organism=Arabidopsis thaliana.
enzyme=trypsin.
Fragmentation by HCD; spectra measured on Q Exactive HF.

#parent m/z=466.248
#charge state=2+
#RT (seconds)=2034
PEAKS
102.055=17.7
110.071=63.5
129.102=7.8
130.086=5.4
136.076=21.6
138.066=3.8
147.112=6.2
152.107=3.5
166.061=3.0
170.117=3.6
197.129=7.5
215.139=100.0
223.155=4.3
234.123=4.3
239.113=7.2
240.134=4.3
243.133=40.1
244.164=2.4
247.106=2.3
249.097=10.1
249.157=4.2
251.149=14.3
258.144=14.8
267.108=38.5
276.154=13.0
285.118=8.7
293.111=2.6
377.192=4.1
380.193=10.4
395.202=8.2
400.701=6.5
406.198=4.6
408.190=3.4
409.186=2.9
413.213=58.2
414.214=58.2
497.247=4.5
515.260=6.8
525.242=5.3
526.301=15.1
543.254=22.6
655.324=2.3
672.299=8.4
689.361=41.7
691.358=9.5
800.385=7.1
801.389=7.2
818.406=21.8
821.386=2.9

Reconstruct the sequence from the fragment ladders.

For the precursor at m/z 466.248 in charge state 2+, the neutral mass is 930.481 Da.

Here is the y series, read from the C-terminus and starting from water plus a proton (19.018):
y1 147.112: +128.094 = K
y2 276.154: +129.042 = E
y3 413.213: +137.059 = H
y4 526.301: +113.088 = L/I
y5 689.361: +163.060 = Y
y6 818.406: +129.045 = E
Step from the final y ion to the whole peptide (MH+): 113.08 = L/I

Stepping through the b ions from the N-terminus, beginning from a proton (1.007):
b2 243.133: +242.126 = a gap (could be E + L/I, or K + N, in either order)
b3 406.198: +163.065 = Y

It matches LEYLHEK, which is 930.481 Da by calculation. Telling L from I takes more than these masses.

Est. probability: 0.99
Fragment assignments: 102.06 [imm(E)], 110.07 [imm(H)], 129.10 [y1-H2O], 130.09 [y1-NH3], 136.08 [imm(Y)], 147.11 [y1], 215.14 [a2], 223.16 [internal LH-CO], 239.11 [internal HE-CO], 243.13 [b2], 249.10 [internal HE-H2O], 251.15 [internal LH], 258.14 [y2-H2O], 267.11 [internal HE], 276.15 [y2], 293.11 [internal EY], 380.19 [internal LHE], 395.20 [y3-H2O], 400.70 [y6-H2O++], 406.20 [b3], 413.21 [y3], 414.21 [internal YLH], 526.30 [y4], 543.25 [internal EYLH], 689.36 [y5], 800.39 [y6-H2O], 801.39 [y6-H2O 13C], 818.41 [y6]